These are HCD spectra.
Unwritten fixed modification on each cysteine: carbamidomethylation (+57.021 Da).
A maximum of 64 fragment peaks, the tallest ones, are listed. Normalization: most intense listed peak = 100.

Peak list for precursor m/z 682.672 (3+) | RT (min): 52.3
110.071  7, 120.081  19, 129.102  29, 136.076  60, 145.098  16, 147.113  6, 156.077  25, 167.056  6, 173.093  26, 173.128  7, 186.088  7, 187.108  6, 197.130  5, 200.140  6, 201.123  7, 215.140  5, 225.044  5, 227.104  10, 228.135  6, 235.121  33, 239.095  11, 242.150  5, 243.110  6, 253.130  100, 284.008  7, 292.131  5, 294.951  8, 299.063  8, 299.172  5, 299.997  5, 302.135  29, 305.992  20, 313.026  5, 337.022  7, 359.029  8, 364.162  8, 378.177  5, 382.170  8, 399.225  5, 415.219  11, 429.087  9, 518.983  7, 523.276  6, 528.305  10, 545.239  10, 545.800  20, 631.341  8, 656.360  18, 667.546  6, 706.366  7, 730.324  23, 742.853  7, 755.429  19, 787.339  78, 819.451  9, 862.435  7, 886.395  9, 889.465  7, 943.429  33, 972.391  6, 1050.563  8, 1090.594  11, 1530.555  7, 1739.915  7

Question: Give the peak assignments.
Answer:
* 110.071 = imm H
* 136.076 = imm Y
* 145.098 = a2
* 156.077 = y1
* 173.093 = b2
* 186.088 = AN internal
* 200.140 = QV-CO internal
* 227.104 = EP internal
* 228.135 = QV internal
* 235.121 = y2-H2O
* 242.150 = LQ internal
* 243.110 = GGQ internal
* 253.130 = y2
* 292.131 = QY internal
* 299.172 = QVA internal
* 302.135 = b3
* 364.162 = y3-H2O
* 382.170 = y3
* 415.219 = b4
* 528.305 = b5
* 545.239 = y4
* 656.360 = b6
* 730.324 = y6
* 755.429 = b7
* 787.339 = y7
* 886.395 = y8
* 943.429 = y9

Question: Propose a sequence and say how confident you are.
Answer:
  TAELLQVANYGVGGQYEPH 0.99

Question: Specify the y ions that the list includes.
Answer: y1, y2, y3, y4, y6, y7, y8 and y9.

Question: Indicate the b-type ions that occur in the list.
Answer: b2, b3, b4, b5, b6 and b7.

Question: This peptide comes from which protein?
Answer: Prolyl 4-hydroxylase subunit alpha-2 (P4HA2, O15460), residues 412 to 430.